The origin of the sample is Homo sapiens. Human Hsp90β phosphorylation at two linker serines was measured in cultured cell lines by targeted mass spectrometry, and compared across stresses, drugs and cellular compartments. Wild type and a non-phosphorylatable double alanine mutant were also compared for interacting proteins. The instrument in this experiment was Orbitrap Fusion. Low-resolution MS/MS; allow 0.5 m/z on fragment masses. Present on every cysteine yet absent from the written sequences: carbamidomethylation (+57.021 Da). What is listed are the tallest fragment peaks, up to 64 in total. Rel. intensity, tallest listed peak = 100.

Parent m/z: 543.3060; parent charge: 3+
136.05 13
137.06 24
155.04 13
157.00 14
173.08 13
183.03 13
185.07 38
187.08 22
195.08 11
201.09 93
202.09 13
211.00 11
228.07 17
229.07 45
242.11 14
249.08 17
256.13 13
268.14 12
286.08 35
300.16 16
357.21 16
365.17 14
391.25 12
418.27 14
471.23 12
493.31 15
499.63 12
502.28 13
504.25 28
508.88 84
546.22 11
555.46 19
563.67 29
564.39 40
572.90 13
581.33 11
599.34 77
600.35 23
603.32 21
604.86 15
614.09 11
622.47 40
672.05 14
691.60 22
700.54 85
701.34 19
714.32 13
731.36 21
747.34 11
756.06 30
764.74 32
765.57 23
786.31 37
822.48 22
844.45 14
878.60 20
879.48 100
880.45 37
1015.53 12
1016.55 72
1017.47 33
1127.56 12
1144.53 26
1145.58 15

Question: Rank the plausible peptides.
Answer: VEGVVQHGSK(+8.01)PGLFR(+10.01)
Reliability: 99%

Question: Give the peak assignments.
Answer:
185.07 y1
502.28 y4
599.34 y5
300.16 y5^2+
822.48 y7
879.48 y8
1016.55 y9
508.88 y9^2+
1144.53 y10
572.90 y10^2+
622.47 y11^2+
672.05 y12^2+
700.54 y13^2+
764.74 y14^2+
229.07 b2
286.08 b3
581.33 y5-H2O
1127.56 y10-NH3
211.00 b2-H2O
268.14 b3-H2O
731.36 b7-H2O
201.09 a2
357.21 a4
600.35 y5 iso1
880.45 y8 iso1
1017.47 y9 iso1
1145.58 y10 iso1